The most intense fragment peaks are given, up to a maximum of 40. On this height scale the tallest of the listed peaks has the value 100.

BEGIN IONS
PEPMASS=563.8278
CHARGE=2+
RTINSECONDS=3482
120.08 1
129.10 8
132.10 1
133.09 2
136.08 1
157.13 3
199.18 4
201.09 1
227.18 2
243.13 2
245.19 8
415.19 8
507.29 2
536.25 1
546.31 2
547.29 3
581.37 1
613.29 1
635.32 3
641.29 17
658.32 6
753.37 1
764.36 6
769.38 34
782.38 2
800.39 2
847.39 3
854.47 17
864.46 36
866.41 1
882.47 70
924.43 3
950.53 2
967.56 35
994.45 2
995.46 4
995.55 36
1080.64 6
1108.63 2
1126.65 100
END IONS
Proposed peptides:
1) REEPEKIIL (confident, 99%)
Mods: none
Bond coverage: 5 of 8
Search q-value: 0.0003
Interpreted peaks: 132.10 (y1) | 227.18 (y2-H2O) | 245.19 (y2) | 415.19 (b3) | 581.37 (internal PEKII) | 613.29 (a5) | 641.29 (b5) | 769.38 (b6) | 854.47 (a7) | 864.46 (b7-H2O) | 882.47 (b7) | 967.56 (a8) | 995.55 (b8) | 1126.65 (p)

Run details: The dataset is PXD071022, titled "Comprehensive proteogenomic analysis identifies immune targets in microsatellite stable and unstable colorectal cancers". Sample species: Homo sapiens. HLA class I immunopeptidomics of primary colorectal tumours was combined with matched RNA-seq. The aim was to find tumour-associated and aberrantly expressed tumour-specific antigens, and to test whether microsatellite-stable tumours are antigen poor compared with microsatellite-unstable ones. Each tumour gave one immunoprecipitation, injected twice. Recorded for this sample: material: primary tumor tissue (colon); clinical group: colorectal adenocarcinoma; extract: HLA class I peptides (W6/32 immunoprecipitation). Proteolytic digestion was not part of the sample preparation. Which instrument? Orbitrap Ascend.